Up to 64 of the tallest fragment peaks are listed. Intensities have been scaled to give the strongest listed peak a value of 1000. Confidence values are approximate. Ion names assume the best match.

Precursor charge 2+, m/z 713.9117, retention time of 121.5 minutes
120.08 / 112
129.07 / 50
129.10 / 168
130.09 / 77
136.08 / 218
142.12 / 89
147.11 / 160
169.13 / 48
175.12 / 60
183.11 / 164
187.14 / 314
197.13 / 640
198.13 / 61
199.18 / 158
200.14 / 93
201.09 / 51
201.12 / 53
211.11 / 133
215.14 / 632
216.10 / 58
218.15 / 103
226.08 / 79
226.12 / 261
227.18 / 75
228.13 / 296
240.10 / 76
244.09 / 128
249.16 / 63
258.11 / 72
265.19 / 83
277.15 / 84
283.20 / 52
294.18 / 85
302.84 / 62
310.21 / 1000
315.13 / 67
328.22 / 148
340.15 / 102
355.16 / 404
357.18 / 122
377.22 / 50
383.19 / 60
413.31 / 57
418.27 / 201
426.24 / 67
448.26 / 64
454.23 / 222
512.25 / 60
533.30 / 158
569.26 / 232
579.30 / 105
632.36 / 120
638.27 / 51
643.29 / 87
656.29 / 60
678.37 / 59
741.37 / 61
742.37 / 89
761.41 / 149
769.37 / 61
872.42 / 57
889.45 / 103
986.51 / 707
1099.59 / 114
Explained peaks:
y1 147.11
y2 218.15
y4 418.27
y5 533.30
y6 632.36
y7 761.41
y8 889.45
y9 986.51
y10 1099.59
b2 215.14
b3 328.22
y1-H2O 129.10
y1-NH3 130.09
y2-H2O 200.14
y2-NH3 201.12
y8-NH3 872.42
b2-H2O 197.13
b3-H2O 310.21
a2 187.14
int. IL-CO 199.18
int. PQ 226.12
int. IL 227.18
int. QE-H2O 240.10
int. QE 258.11
int. PQE 355.16
int. QEV 357.18
int. PQEV 454.23
int. PQEVD 569.26
int. PQEVDS 656.29
Proposed peptide: ITILPQEVDSLAK (confidence 99%)
Modified residues: none
Calculated mass: 1425.8079 Da
Precursor mass error: +0.7 ppm
Backbone bonds with an ion: 10 of 12
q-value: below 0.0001
Protein: Chaperone SurA (surA, B4F2I0)
Position in protein: 154-166
Neutral mass: 1425.809 Da
Residues whose order the peaks leave open: I1-T2, S10-L11

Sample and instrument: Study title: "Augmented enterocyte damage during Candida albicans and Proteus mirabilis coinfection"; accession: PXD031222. Species in the dataset: Candida albicans and Proteus mirabilis HI4320. Sample conditions: strain: HI4320; medium: KBM cell culture medium; treatment: none (unconditioned medium); time: 5 h. Proteins were subjected to digestion with trypsin. MS used: Q Exactive HF.